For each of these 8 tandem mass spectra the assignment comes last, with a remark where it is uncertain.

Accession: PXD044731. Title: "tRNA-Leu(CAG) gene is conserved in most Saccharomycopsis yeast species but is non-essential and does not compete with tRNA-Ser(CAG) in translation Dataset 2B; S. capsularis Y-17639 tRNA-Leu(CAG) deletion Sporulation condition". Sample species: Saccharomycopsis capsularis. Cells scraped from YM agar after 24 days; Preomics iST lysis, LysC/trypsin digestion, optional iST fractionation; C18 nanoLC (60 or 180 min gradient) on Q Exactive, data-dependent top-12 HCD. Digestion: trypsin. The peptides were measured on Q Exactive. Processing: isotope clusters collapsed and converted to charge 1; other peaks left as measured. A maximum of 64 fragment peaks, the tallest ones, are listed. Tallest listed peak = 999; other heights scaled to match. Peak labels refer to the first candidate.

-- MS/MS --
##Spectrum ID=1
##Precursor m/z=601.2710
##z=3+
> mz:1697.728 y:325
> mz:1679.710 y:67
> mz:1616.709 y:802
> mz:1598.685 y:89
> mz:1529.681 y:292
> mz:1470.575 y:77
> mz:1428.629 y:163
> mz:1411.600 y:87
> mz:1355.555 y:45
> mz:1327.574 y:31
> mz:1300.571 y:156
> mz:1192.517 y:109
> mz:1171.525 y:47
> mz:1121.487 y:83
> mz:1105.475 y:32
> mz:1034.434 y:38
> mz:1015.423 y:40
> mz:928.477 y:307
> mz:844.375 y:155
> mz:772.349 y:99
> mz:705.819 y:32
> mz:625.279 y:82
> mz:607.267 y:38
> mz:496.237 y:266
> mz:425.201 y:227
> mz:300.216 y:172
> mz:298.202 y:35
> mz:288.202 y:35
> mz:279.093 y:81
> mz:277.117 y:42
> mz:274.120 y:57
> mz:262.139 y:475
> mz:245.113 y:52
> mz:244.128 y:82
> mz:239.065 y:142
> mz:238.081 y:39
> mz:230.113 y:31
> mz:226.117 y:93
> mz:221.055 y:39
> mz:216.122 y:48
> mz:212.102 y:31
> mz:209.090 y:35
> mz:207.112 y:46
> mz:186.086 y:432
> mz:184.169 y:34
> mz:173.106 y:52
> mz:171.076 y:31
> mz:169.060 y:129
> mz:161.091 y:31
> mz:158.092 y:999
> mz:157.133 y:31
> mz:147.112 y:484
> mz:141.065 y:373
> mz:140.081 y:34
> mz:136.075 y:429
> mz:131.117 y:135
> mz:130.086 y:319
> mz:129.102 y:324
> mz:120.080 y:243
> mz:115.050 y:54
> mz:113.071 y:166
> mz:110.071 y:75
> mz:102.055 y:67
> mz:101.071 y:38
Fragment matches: none
Proposed peptide: unidentified

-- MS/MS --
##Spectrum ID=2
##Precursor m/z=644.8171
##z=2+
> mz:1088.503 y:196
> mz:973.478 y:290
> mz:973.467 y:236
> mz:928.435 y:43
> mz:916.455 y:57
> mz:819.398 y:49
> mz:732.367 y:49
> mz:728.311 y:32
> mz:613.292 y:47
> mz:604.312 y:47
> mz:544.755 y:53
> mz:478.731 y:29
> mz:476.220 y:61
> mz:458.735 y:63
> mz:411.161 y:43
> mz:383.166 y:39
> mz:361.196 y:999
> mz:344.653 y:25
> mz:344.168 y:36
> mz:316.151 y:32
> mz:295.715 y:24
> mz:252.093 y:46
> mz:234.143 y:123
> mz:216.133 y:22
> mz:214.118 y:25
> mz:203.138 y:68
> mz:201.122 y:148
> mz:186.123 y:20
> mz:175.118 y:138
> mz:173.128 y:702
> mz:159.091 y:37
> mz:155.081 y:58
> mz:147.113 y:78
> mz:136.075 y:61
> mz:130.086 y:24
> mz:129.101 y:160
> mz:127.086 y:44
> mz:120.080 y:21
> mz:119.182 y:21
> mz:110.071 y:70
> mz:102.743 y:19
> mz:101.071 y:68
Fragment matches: 175.118 y1; 361.196 y2; 476.220 y3; 604.312 y4; 732.367 y5; 819.398 y6; 916.455 y7; 458.735 y7²⁺; 973.478 y8; 1088.503 y9; 544.755 y9²⁺; 201.122 b2; 316.151 b3; 928.435 b9; 344.168 y2-NH3; 478.731 y8-NH3²⁺; 173.128 a2; 127.086 int GP-CO; 155.081 int GP; 101.071 Q immonium; 159.091 W immonium
Proposed peptide: TVDGPSQKDWR (75%) or something unlisted (25%)

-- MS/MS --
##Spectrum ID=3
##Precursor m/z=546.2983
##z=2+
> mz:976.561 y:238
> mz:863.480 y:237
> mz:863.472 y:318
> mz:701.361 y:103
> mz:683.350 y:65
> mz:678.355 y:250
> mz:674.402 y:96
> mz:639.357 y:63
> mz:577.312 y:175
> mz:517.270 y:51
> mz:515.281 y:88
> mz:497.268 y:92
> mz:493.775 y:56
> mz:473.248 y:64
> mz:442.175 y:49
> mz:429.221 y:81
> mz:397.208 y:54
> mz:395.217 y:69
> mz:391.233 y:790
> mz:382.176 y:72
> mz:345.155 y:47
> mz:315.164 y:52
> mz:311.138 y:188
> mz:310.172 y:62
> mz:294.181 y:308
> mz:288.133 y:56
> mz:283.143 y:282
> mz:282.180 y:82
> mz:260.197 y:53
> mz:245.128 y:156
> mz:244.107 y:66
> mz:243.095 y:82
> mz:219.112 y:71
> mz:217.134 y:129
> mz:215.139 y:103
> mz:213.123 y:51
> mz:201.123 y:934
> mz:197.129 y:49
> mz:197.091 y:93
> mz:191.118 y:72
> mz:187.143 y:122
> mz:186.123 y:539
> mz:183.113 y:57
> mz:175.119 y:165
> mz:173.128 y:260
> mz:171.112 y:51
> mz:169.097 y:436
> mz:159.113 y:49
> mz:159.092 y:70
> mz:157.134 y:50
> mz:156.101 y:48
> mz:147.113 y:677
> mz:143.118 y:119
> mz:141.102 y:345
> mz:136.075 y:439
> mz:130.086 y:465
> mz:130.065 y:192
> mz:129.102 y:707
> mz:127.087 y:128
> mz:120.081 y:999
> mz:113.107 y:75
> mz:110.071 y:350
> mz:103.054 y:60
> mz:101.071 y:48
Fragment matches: 147.113 y1; 294.181 y2; 391.233 y3; 577.312 y4; 678.355 y5; 863.480 y6; 976.561 y7; 515.281 b4; 701.361 b5; 473.248 b7²⁺; 129.102 y1-H2O; 130.086 y1-NH3; 397.208 b3-NH3; 497.268 b4-H2O; 683.350 b5-H2O; 201.123 a2; 217.134 int PF-CO; 245.128 int PF; 288.133 int TW; 120.081 F immonium; 159.092 W immonium
Proposed peptide: DIK(+57.02)TWPFK (90%)

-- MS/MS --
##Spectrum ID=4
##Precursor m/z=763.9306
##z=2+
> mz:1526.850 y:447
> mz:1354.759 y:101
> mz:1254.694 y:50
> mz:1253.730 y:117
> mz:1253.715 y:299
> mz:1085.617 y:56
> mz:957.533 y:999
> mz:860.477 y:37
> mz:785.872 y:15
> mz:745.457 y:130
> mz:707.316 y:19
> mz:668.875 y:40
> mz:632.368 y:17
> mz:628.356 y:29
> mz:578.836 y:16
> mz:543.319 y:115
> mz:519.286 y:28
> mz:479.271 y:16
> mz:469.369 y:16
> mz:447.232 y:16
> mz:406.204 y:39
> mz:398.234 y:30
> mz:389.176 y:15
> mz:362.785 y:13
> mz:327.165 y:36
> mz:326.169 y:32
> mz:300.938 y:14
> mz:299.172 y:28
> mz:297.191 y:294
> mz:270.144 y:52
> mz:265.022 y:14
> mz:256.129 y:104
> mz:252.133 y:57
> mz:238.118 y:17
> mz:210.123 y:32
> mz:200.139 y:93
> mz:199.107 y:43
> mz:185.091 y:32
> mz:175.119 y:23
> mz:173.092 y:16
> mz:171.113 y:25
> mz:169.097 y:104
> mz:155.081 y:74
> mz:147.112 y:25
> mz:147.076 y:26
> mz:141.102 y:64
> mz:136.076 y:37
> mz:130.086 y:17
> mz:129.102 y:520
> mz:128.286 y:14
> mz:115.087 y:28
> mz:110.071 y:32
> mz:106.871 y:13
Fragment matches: 175.119 y1; 406.204 y4; 519.286 y5; 632.368 y6; 745.457 y7; 860.477 y8; 957.533 y9; 479.271 y9²⁺; 1085.617 y10; 543.319 y10²⁺; 578.836 y11²⁺; 1253.715 y12; 1354.759 y13; 173.092 b2; 389.176 y4-NH3; 668.875 y13-H2O²⁺; 155.081 b2-H2O; 256.129 b3-H2O; 1526.850 p; 141.102 int PA-CO; 169.097 int PA; 171.113 int TP-CO; 199.107 int TP; 200.139 int AK; 252.133 int TPA-H2O; 270.144 int TPA; 297.191 int PAK; 326.169 int PDL
Proposed peptide: ATTPAKPDLLLSGSR (99%)

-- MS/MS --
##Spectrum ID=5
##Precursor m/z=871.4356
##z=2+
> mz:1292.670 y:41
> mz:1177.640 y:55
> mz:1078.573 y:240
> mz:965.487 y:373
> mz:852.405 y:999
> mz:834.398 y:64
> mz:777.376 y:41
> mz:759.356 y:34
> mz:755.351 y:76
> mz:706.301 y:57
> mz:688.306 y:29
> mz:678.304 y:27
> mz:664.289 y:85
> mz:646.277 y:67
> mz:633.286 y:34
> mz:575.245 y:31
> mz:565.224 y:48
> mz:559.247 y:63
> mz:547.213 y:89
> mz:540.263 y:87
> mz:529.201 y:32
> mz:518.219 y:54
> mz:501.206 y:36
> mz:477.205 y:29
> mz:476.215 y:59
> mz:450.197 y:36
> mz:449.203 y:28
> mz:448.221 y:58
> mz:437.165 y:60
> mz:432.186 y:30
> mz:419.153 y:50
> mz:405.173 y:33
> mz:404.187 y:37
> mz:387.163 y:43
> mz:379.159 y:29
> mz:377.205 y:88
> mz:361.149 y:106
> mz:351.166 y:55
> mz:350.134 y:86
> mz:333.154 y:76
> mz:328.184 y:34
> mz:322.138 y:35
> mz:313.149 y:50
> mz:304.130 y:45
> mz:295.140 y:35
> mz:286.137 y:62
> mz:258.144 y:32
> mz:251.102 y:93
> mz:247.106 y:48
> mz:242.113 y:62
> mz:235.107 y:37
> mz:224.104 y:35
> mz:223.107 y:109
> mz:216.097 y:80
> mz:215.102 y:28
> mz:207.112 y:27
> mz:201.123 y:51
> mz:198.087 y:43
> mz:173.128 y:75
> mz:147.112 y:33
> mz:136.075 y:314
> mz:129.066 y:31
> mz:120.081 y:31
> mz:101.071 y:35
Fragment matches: none
Proposed peptide: not identified

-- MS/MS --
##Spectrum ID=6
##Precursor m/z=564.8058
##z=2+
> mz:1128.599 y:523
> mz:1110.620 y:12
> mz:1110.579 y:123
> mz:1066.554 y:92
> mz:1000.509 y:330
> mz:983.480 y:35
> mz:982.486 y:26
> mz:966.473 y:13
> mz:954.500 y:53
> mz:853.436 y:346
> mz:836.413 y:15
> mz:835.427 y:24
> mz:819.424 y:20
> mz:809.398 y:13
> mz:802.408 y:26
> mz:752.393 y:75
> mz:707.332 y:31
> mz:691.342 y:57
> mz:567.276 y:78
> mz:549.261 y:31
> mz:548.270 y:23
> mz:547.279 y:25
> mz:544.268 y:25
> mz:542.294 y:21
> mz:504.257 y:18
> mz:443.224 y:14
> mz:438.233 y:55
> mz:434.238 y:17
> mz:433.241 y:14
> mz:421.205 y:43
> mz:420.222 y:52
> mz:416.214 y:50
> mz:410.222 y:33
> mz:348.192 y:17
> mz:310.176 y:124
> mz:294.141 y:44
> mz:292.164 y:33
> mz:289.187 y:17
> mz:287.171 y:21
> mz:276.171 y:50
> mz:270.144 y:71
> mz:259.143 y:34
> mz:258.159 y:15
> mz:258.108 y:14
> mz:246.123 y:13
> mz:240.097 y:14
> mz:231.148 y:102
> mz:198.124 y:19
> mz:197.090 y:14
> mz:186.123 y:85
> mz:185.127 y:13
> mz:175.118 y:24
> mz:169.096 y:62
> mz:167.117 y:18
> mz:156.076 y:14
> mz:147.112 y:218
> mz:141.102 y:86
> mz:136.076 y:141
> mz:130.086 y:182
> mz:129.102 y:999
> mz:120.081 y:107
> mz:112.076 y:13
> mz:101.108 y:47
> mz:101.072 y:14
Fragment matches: 147.112 y1; 310.176 y2; 438.233 y3; 567.276 y4; 752.393 y5; 853.436 y6; 1000.509 y7; 276.171 b2; 819.424 b6; 410.222 b6²⁺; 982.486 b7; 129.102 y1-H2O; 130.086 y1-NH3; 292.164 y2-H2O; 420.222 y3-H2O; 421.205 y3-NH3; 549.261 y4-H2O; 835.427 y6-H2O; 836.413 y6-NH3; 983.480 y7-NH3; 258.159 b2-H2O; 259.143 b2-NH3; 802.408 b6-NH3; 101.108 a1; 954.500 a7; 1128.599 p; 240.097 int EQ-H2O; 258.108 int EQ; 287.171 int TK(+57.02); 416.214 int TK(+57.02)E; 434.238 int FTK(+57.02); 443.224 int K(+57.02)EQ; 544.268 int TK(+57.02)EQ; 101.072 Q immonium; 120.081 F immonium; 136.076 Y immonium
Proposed peptide: KFTK(+57.02)EQYK (75%) or something unlisted (25%)

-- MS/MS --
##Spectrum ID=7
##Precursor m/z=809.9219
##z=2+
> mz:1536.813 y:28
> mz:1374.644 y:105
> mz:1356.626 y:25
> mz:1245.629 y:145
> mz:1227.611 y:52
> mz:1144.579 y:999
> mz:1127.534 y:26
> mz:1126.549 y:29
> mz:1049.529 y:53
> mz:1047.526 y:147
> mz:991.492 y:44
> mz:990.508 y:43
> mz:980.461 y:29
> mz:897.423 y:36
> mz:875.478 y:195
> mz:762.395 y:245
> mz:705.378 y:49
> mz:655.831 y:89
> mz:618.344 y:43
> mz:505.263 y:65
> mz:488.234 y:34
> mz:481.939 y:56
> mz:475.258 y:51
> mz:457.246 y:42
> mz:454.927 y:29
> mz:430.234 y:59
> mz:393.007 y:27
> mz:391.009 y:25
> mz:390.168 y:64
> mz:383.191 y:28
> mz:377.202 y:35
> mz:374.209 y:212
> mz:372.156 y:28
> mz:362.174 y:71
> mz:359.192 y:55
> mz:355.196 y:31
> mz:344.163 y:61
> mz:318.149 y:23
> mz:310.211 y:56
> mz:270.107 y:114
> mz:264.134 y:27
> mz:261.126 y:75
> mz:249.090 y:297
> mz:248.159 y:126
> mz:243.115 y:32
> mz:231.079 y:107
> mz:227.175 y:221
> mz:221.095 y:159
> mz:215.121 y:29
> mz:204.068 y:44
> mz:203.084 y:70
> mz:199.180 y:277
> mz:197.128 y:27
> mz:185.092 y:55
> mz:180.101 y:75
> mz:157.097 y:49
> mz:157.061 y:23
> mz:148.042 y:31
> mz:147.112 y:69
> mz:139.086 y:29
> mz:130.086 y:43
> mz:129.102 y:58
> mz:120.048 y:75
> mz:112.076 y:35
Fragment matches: 147.112 y1; 377.202 y3; 505.263 y4; 618.344 y5; 705.378 y6; 762.395 y7; 875.478 y8; 990.508 y9; 1047.526 y10; 1144.579 y11; 1245.629 y12; 227.175 b2; 374.209 b3; 475.258 b4; 129.102 y1-H2O; 130.086 y1-NH3; 359.192 y3-H2O; 488.234 y4-NH3; 1227.611 y12-H2O; 1374.644 y13-H2O; 310.211 b3-CH4SO; 457.246 b4-H2O; 199.180 a2; 221.095 int M(+15.99)T-CO; 231.079 int M(+15.99)T-H2O; 249.090 int M(+15.99)T; 261.126 int LM(+15.99); 270.107 int PGD; 344.163 int LM(+15.99)T-H2O; 362.174 int LM(+15.99)T; 383.191 int PGDL
Proposed peptide: LLM(+15.99)TPGDLGSLQE(+14.02)SK (50%) or something unlisted (50%)

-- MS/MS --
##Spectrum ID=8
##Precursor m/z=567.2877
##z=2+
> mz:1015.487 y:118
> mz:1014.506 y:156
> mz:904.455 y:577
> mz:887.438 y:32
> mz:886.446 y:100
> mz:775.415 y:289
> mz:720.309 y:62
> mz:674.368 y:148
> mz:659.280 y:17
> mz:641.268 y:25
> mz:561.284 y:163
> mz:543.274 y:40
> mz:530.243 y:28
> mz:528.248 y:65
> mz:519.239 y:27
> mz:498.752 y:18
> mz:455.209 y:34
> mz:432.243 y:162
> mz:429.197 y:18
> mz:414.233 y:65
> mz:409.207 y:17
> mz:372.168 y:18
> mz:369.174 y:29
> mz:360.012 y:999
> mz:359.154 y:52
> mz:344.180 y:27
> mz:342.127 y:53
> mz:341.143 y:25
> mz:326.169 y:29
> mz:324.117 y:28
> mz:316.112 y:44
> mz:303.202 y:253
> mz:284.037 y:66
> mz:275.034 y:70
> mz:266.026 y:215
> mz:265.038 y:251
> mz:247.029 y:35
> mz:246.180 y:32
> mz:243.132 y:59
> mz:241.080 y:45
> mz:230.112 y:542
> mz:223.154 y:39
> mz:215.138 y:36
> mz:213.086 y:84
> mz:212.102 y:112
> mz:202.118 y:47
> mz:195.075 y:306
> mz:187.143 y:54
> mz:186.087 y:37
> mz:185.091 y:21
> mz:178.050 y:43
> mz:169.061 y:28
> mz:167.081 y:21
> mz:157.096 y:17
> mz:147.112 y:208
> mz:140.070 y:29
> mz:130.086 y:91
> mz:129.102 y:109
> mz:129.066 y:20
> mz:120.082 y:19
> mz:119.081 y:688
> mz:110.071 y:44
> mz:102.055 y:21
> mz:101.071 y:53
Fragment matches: none
Proposed peptide: unidentified